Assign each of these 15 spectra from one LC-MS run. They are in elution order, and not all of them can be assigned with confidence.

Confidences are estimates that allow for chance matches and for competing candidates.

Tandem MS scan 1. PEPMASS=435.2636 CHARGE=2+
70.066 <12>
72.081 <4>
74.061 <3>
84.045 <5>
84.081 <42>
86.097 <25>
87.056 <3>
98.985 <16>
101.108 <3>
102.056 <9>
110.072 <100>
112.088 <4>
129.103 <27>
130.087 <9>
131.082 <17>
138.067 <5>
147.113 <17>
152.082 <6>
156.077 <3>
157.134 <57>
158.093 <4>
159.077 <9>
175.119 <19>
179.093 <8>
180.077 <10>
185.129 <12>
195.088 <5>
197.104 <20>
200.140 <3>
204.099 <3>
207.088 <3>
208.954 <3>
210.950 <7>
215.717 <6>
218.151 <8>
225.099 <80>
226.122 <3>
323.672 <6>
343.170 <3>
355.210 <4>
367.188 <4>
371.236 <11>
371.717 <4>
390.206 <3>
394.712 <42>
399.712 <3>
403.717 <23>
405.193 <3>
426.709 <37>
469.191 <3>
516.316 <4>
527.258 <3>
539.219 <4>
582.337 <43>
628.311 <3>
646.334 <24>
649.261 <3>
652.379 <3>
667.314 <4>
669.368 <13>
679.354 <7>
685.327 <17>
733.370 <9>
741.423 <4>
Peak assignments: {"147.113": "y1", "218.151": "y2", "516.316": "y6", "741.423": "y8", "652.379": "b7", "129.103": "y1-H2O", "130.087": "y1-NH3", "200.140": "y2-H2O", "101.108": "a1", "70.066": "imm P", "72.081": "imm V", "84.045": "imm Q-NH3", "84.081": "imm K-NH3"}
Putative peptide: KPQAAGVAK
P(correct): 0.45

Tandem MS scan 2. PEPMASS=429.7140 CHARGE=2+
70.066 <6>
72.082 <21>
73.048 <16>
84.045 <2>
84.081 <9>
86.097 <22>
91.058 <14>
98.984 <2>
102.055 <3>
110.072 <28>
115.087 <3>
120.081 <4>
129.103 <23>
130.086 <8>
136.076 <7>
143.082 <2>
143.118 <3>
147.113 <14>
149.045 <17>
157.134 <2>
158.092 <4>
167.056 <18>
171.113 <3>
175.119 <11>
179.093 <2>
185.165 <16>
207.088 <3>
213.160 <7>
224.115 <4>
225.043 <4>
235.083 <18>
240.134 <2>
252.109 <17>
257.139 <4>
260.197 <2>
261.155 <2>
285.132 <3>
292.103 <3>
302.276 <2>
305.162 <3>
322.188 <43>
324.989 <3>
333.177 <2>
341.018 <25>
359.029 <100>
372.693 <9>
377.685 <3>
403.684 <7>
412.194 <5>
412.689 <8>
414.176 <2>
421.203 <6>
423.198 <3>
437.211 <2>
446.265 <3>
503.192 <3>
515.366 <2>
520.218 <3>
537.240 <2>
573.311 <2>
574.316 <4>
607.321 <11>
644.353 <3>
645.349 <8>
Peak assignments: {"175.119": "y1", "322.188": "y2", "437.211": "y3", "607.321": "y5", "372.693": "y6++", "252.109": "b2", "537.240": "b5", "158.092": "y1-NH3", "305.162": "y2-NH3", "235.083": "b2-NH3", "292.103": "b3-NH3", "520.218": "b5-NH3", "224.115": "a2", "421.203": "prec-NH3++", "423.198": "internal HGIN[+0.9840]", "86.097": "imm L/I", "110.072": "imm H", "120.081": "imm F"}
Putative peptide: NHGIN[+0.9840]FR
P(correct): 0.99
Share of listed intensity explained: 32% | Protein match: Ribulose bisphosphate carboxylase large chain (rbcL, P24313) | Organism: Ectocarpus siliculosus

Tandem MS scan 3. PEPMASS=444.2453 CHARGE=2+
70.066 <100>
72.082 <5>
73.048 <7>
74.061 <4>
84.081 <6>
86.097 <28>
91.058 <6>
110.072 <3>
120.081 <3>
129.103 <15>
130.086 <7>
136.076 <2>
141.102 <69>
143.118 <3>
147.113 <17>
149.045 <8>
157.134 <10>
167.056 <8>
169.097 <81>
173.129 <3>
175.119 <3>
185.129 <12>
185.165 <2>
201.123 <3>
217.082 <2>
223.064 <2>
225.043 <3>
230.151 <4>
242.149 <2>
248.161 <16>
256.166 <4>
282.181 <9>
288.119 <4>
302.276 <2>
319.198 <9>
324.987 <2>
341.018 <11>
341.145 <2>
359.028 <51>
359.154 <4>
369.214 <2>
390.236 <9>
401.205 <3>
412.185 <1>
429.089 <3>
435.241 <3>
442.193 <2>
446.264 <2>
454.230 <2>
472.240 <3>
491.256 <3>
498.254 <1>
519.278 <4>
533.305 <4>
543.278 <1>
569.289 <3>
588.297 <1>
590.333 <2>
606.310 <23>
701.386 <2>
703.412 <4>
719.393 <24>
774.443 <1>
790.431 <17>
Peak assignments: {"147.113": "y1", "248.161": "y2", "319.198": "y3", "390.236": "y4", "519.278": "y5", "606.310": "y6", "719.393": "y7", "790.431": "y8", "169.097": "b2", "282.181": "b3", "369.214": "b4", "498.254": "b5", "569.289": "b6", "129.103": "y1-H2O", "130.086": "y1-NH3", "230.151": "y2-H2O", "588.297": "y6-H2O", "701.386": "y7-H2O", "141.102": "a2", "435.241": "prec-H2O++", "157.134": "internal AL-CO", "173.129": "internal LS-CO", "185.129": "internal AL", "201.123": "internal LS", "217.082": "internal SE", "288.119": "internal SEA", "359.154": "internal SEAA", "401.205": "internal ALSE", "70.066": "imm P", "74.061": "imm T", "84.081": "imm K-NH3", "86.097": "imm L/I"}
Putative peptide: PALSEAATK
P(correct): 0.99
Share of listed intensity explained: 77% | Protein match: protein disulfide-isomerase (Pdi5, D8LG24) | Organism: Ectocarpus siliculosus | Peptide ends: one end was not made by the enzyme

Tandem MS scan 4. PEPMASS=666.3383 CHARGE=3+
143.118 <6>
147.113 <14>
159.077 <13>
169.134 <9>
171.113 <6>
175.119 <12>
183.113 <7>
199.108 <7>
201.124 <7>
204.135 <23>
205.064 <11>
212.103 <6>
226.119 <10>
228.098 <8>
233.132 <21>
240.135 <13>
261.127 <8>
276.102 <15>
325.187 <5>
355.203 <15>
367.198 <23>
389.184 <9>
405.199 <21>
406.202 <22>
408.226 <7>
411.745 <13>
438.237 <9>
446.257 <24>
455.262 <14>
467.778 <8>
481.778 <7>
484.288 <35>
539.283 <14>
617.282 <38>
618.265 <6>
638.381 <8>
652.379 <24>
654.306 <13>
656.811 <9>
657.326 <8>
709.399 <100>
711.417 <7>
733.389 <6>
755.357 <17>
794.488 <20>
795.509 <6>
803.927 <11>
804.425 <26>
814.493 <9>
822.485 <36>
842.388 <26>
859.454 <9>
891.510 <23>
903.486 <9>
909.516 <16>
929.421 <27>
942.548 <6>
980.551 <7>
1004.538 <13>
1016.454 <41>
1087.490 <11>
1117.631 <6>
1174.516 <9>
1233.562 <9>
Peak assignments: {"147.113": "y1", "204.135": "y2", "367.198": "y3", "438.237": "y4", "539.283": "y5", "654.306": "y6", "755.357": "y7", "842.388": "y8", "929.421": "y9", "1016.454": "y10", "1087.490": "y11", "1174.516": "y12", "484.288": "b4", "652.379": "b6", "709.399": "b7", "355.203": "b7++", "822.485": "b8", "411.745": "b8++", "909.516": "b9", "455.262": "b9++", "980.551": "b10", "891.510": "b9-H2O", "446.257": "b9-H2O++", "481.778": "b10-H2O++", "794.488": "a8", "143.118": "internal GL-CO", "159.077": "internal SA", "171.113": "internal GL", "183.113": "internal LS-H2O", "201.124": "internal LS", "226.119": "internal PAG"}
Putative peptide: DRVLPAGLSASSSTDTAYGK via the M+1 peak
P(correct): 0.99
Share of listed intensity explained: 62% | Protein match: Uncharacterized protein (Esi_0008_0242, D7G778) | Organism: Ectocarpus siliculosus

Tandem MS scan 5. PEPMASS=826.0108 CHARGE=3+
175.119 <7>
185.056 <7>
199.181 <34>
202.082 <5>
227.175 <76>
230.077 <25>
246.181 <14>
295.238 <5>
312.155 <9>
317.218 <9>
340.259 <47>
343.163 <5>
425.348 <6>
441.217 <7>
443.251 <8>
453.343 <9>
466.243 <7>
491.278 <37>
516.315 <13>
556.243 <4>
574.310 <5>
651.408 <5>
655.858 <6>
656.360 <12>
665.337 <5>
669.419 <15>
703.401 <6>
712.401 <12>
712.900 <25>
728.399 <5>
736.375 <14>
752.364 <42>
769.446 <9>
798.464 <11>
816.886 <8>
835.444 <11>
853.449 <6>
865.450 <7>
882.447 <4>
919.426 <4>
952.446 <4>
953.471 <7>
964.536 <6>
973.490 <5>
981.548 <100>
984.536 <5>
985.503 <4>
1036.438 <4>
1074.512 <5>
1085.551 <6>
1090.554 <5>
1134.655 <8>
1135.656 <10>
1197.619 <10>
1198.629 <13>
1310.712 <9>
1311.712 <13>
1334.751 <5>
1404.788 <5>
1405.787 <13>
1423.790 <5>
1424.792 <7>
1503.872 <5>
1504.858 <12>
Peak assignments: {"441.217": "y3", "556.243": "y4", "752.364": "y6", "865.450": "y7", "230.077": "b2", "202.082": "a2"}
Putative peptide: DNTGDEEDNKDETM[+15.9949]IPVDYMK via the M+1 peak
P(correct): 0.85
Share of listed intensity explained: 11% | Protein match: Metacaspase (Esi_0024_0077, D8LJ59) | Organism: Ectocarpus siliculosus

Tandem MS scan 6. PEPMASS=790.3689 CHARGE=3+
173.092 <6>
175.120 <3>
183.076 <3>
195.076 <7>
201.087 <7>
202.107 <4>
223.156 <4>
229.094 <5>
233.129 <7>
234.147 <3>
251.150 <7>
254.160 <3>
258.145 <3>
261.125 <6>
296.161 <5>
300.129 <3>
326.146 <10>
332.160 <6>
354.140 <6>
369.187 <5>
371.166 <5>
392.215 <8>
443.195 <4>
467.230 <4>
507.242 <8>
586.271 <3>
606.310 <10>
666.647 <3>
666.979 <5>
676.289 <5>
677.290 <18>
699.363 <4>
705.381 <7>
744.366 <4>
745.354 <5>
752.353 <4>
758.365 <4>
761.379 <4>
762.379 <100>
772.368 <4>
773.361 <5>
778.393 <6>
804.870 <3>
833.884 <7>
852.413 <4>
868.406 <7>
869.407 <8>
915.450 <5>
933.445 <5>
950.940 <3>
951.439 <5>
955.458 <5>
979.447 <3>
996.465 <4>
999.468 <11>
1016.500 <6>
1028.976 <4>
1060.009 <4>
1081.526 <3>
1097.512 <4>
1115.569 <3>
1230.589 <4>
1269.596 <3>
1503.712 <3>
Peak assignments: {"778.393": "y7", "915.450": "y8", "1016.500": "y9", "1115.569": "y10", "1230.589": "y11", "1503.712": "y13", "752.353": "y13++", "833.884": "y14++", "869.407": "y15++", "950.940": "y16++", "999.468": "y17++", "371.166": "b5", "258.145": "y2-NH3", "761.379": "y7-NH3", "354.140": "b5-NH3", "762.379": "y7-NH3 13C", "951.439": "y16++ 13C"}
Putative peptide: AAGGNPYAYSWDVTHSSSELQK via the M+1 peak
P(correct): 0.90
Share of listed intensity explained: 43% | Protein match: Lysine--tRNA ligase (LysRS, D7G3Y0) | Organism: Ectocarpus siliculosus

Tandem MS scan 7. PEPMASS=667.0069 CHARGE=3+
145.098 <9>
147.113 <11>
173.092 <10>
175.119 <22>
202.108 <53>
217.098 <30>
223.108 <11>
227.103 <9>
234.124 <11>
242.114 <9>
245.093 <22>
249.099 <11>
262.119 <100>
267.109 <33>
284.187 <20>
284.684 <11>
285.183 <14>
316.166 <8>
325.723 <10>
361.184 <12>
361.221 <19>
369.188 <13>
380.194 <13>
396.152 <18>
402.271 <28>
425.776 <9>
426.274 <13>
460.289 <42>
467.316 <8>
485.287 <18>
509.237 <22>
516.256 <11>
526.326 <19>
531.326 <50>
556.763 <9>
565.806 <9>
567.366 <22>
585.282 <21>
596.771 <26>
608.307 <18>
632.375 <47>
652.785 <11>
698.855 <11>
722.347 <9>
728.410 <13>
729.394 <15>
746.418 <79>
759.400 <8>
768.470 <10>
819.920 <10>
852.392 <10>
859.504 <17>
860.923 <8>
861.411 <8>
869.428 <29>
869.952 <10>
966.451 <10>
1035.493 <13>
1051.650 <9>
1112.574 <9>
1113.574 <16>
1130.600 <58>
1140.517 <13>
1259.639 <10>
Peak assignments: {"175.119": "y1", "361.221": "y3", "460.289": "y4", "531.326": "y5", "632.375": "y6", "746.418": "y7", "859.504": "y8", "1130.600": "y10", "565.806": "y10++", "1259.639": "y11", "698.855": "y12++", "819.920": "y14++", "262.119": "b2", "361.184": "b3", "1140.517": "b9", "728.410": "y7-H2O", "729.394": "y7-NH3", "1113.574": "y10-NH3", "245.093": "b2-NH3", "852.392": "b7-NH3", "234.124": "a2", "145.098": "internal TA-CO", "173.092": "internal TA", "227.103": "internal EP", "249.099": "internal EH-H2O", "267.109": "internal EH", "380.194": "internal LEH", "396.152": "internal EHE", "509.237": "internal LEHE"}
Putative peptide: FNVLEHEPC[+71.0371]INTAVSVR
P(correct): 0.75

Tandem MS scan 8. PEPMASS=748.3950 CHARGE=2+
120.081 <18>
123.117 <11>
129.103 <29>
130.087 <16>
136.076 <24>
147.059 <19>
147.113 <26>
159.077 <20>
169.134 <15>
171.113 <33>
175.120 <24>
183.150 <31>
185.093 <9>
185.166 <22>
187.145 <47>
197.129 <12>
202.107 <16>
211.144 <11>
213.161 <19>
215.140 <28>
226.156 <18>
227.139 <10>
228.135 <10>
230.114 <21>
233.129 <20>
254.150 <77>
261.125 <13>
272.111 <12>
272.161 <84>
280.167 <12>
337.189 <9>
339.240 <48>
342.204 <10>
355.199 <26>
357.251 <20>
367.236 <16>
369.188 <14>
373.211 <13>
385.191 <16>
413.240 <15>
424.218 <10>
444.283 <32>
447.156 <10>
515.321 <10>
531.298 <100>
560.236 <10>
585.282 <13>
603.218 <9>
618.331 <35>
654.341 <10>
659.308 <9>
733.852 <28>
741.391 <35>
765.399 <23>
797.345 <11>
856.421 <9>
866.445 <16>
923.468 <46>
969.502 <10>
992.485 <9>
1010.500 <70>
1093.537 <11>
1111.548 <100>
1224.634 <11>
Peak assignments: {"147.113": "y1", "531.298": "y4", "618.331": "y5", "765.399": "y6", "866.445": "y7", "923.468": "y8", "1010.500": "y9", "1111.548": "y10", "1224.634": "y11", "171.113": "b2", "272.161": "b3", "129.103": "y1-H2O", "130.087": "y1-NH3", "992.485": "y9-H2O", "1093.537": "y10-H2O", "654.341": "y12-H2O++", "254.150": "b3-H2O", "367.236": "b4-H2O", "159.077": "internal GT", "185.093": "internal SP", "187.145": "internal TI-CO", "197.129": "internal TI-H2O", "215.140": "internal TI", "373.211": "internal GTIT", "385.191": "internal PC[+71.0371]L", "120.081": "imm F"}
Putative peptide: IGTITSGTFSPC[+71.0371]LK
P(correct): 0.70

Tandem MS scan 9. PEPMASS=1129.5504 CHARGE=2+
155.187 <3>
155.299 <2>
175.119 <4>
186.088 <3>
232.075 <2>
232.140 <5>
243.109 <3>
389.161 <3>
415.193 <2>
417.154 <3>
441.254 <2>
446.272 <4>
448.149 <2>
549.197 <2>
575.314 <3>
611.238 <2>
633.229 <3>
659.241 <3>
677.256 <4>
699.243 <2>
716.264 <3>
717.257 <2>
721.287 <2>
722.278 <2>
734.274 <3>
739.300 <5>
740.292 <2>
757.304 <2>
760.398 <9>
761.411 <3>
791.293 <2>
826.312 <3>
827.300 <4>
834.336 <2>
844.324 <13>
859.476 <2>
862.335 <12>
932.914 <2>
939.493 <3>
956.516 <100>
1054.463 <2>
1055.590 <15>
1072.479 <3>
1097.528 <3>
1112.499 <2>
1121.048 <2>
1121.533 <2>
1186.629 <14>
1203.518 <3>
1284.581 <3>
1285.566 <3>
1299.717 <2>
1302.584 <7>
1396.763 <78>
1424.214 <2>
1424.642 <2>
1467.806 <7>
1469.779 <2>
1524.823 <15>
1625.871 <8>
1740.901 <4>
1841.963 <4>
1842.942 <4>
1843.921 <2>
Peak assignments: {"175.119": "y1", "232.140": "y2", "446.272": "y4", "575.314": "y5", "760.398": "y7", "859.476": "y8", "956.516": "y9", "1055.590": "y10", "1186.629": "y11", "1299.717": "y12", "1396.763": "y13", "1467.806": "y14", "1524.823": "y15", "1625.871": "y16", "1740.901": "y17", "1841.963": "y18", "186.088": "b2", "243.109": "b3", "417.154": "b4", "633.229": "b6", "734.274": "b7", "791.293": "b8", "862.335": "b9", "1072.479": "b11", "1203.518": "b12", "1302.584": "b13", "939.493": "y9-NH3", "716.264": "b7-H2O", "717.257": "b7-NH3", "844.324": "b9-H2O", "1054.463": "b11-H2O", "1284.581": "b13-H2O", "1285.566": "b13-NH3", "389.161": "a4", "1121.048": "prec-NH3++", "232.075": "internal GC[+71.0371]", "441.254": "internal PIMV", "448.149": "internal GC[+71.0371]TD"}
Putative peptide: GQGC[+71.0371]TDTGAPIMVPVGQETLGR
P(correct): 0.90
Share of listed intensity explained: 85% | Protein match: ATP synthase subunit beta (Esi_0327_0021, D7FXG1) | Organism: Ectocarpus siliculosus

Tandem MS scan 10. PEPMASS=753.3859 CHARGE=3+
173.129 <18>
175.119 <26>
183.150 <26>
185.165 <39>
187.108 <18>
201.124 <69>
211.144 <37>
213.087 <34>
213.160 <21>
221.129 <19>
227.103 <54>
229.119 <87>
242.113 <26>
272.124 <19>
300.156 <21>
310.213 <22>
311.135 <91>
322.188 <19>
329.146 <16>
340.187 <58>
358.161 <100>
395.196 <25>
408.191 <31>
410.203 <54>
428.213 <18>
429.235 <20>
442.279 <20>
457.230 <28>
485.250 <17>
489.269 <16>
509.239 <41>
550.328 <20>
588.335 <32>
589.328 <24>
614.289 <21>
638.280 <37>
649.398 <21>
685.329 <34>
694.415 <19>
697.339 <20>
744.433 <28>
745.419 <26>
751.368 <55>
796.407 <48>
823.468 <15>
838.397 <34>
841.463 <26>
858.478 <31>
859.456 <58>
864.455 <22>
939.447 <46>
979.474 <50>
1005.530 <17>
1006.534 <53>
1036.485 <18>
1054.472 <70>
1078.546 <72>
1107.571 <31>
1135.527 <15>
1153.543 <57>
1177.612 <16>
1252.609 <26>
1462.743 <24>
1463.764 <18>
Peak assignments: {"408.191": "y3", "509.239": "y4", "638.280": "y5", "751.368": "y6", "838.397": "y7", "939.447": "y8", "1054.472": "y9", "1153.543": "y10", "1252.609": "y11", "1462.743": "y13", "229.119": "b2", "358.161": "b3", "457.230": "b4", "796.407": "b7", "1135.527": "y10-H2O", "201.124": "a2", "429.235": "a4", "183.150": "internal LP-CO", "185.165": "internal LV-CO", "211.144": "internal LP", "213.160": "internal LV", "227.103": "internal PE", "310.213": "internal PLV", "340.187": "internal PEL"}
Putative peptide: VEEVPELPLVVDTSLETC[+71.0371]SK
P(correct): 0.75

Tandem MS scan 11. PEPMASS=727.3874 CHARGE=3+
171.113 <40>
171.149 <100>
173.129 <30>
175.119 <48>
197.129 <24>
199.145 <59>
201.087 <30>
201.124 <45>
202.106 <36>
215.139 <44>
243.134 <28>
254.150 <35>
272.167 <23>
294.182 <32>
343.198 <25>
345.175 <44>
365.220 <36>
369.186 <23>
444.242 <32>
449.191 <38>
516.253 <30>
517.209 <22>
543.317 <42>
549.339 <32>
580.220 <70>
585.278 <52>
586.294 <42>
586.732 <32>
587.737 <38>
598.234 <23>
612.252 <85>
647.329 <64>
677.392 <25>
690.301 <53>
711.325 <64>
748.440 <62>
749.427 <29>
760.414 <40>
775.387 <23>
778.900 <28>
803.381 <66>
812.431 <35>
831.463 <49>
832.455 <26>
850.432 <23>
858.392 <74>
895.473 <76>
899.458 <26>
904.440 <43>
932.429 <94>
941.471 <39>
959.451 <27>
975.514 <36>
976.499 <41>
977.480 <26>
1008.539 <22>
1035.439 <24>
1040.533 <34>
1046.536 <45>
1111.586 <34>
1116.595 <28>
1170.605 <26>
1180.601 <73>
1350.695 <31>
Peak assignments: {"294.182": "y2", "365.220": "y3", "549.339": "y5", "677.392": "y6", "748.440": "y7", "895.473": "y8", "1008.539": "y9", "1180.601": "y11", "1350.695": "y13", "199.145": "b2", "444.242": "b5", "543.317": "b6", "812.431": "b8-H2O", "171.149": "a2", "345.175": "internal VTSG"}
Putative peptide: VVTSGVIC[+71.0371]GIGDIM[+15.9949]AQALAFK
P(correct): 0.70

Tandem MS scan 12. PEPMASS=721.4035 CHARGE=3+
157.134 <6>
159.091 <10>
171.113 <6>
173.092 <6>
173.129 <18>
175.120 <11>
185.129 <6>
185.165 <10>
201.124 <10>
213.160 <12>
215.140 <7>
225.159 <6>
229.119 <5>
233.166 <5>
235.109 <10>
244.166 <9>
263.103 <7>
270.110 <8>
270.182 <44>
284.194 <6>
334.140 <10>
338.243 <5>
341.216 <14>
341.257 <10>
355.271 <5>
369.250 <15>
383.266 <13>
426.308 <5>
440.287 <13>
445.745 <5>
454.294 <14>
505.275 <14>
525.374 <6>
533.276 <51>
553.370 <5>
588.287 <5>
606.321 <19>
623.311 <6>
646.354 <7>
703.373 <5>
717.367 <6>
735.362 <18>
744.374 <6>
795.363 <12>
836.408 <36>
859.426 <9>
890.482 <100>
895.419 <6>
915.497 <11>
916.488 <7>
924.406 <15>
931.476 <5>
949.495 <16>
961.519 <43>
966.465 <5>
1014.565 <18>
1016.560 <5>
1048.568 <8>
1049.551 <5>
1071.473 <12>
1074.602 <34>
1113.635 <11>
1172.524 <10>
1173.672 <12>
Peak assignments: {"175.120": "y1", "505.275": "y5", "606.321": "y6", "735.362": "y7", "836.408": "y8", "949.495": "y9", "1048.568": "y10", "173.092": "b2", "915.497": "b9", "1014.565": "b10", "1113.635": "b11", "931.476": "y9-H2O"}
Putative peptide: TAIDLKAAMVVVLTETGTTAR via the M+1 peak
P(correct): 0.99
Share of listed intensity explained: 21% | Protein match: Pyruvate kinase (Esi_0349_0012, D7FYR2) | Organism: Ectocarpus siliculosus

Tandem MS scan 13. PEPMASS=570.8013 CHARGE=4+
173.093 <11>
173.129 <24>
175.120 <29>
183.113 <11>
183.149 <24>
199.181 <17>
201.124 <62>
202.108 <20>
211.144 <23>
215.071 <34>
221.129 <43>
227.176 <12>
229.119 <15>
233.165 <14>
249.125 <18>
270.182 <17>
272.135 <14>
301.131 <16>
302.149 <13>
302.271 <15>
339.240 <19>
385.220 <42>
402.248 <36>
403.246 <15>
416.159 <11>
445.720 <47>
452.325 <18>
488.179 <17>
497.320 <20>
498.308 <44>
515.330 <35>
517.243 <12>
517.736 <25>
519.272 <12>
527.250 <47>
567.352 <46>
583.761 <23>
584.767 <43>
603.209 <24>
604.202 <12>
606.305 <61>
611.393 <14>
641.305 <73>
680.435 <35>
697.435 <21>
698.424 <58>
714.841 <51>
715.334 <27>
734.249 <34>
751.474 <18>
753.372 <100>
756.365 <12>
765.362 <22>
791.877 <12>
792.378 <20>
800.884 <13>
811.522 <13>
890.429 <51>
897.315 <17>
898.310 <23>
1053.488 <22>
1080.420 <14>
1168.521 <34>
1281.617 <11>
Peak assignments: {"175.120": "y1", "519.272": "y4", "606.305": "y5", "753.372": "y6", "890.429": "y7", "445.720": "y7++", "1053.488": "y8", "527.250": "y8++", "1168.521": "y9", "584.767": "y9++", "1281.617": "y10", "641.305": "y10++", "714.841": "y11++", "765.362": "y12++", "800.884": "y13++", "229.119": "b2", "567.352": "b5", "680.435": "b6", "751.474": "b7", "756.365": "y12-H2O++", "791.877": "y13-H2O++", "792.378": "y13-NH3++", "201.124": "a2", "173.093": "internal AT", "183.149": "internal PI-CO", "199.181": "internal IL-CO", "211.144": "internal PI", "221.129": "internal TF-CO", "227.176": "internal IL", "249.125": "internal TF", "301.131": "internal YH", "339.240": "internal IKP", "416.159": "internal DYH", "452.325": "internal IKPI"}
Putative peptide: DIKPILATFLDYHFSC[+71.0371]GLR
P(correct): 0.70

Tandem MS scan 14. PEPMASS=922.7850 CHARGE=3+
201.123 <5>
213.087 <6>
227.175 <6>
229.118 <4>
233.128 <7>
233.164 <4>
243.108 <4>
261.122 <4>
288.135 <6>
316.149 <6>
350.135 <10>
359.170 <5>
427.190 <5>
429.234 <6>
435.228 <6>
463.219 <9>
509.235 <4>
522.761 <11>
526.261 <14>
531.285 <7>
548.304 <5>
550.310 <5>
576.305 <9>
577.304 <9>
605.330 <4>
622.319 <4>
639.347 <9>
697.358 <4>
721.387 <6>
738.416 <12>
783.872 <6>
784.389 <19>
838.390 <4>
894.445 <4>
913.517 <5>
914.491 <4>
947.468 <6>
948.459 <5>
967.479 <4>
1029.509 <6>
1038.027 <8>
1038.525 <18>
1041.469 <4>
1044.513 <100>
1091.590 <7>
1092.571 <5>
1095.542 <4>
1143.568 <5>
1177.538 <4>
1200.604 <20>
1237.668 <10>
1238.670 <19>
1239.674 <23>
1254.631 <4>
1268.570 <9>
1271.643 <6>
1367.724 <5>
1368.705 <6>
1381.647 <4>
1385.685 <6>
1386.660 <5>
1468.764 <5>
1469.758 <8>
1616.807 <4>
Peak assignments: {"697.358": "y5", "784.389": "y6", "947.468": "y7", "1044.513": "y8", "522.761": "y8++", "1143.568": "y9", "1200.604": "y10", "1271.643": "y11", "1385.685": "y12", "427.190": "b4", "526.261": "b5", "639.347": "b6", "738.416": "b7", "967.479": "b9", "1268.570": "b12", "1381.647": "b13", "1254.631": "y11-NH3", "509.235": "b5-NH3", "622.319": "b6-NH3", "721.387": "b7-NH3", "201.123": "internal LD-CO", "229.118": "internal LD", "233.128": "internal PY-CO", "243.108": "internal QN", "261.122": "internal PY"}
Putative peptide: SPQNVLVNN[+0.9840]EDGLNAGVPYSFFLDR
P(correct): 0.65
Runners-up: SPQNVLVN[+0.9840]NEDGLNAGVPYSFFLDR (confidence 0.30)
Protein match: Inositol 2-dehydrogenase (Esi_0249_0030, D7FTB5) | Organism: Ectocarpus siliculosus

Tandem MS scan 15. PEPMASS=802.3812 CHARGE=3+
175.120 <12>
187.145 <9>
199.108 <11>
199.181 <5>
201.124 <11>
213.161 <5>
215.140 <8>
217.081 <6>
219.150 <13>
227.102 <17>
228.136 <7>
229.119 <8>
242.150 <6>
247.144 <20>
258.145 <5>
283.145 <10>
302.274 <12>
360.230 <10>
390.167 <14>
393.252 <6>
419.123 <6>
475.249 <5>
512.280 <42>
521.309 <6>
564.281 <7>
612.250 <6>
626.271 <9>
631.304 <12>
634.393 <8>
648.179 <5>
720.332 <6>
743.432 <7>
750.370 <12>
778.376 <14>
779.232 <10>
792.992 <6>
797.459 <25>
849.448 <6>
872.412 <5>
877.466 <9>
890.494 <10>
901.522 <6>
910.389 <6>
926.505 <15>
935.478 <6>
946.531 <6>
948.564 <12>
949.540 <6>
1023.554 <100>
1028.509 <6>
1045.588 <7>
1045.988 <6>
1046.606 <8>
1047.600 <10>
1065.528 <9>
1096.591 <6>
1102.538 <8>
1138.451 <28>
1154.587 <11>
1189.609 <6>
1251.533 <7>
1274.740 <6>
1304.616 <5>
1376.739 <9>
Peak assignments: {"393.252": "y3", "521.309": "y4", "634.393": "y5", "797.459": "y6", "926.505": "y7", "1023.554": "y8", "512.280": "y8++", "1154.587": "y9", "247.144": "b2", "360.230": "b3", "720.332": "b6", "1138.451": "b9", "1251.533": "b10", "219.150": "a2", "199.108": "internal PE-CO", "201.124": "internal DL-CO", "227.102": "internal PE", "229.119": "internal DL", "242.150": "internal LQ", "390.167": "internal PEY", "419.123": "internal C[+71.0371]ED", "778.376": "internal PEYLQF"}
Putative peptide: VFIMDNC[+71.0371]EDLMPEYLQFVK
P(correct): 0.70

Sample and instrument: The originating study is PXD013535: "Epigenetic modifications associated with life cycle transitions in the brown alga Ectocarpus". Source species: Ectocarpus siliculosus. Recorded for this sample: strain: Ec32; material: histones from isolated nuclei; extract: acid-extracted histones, SDS-PAGE gel band, protease digest. The proteins were cleaved with trypsin. Spectra from Q Exactive HF-X, fragmentation method HCD.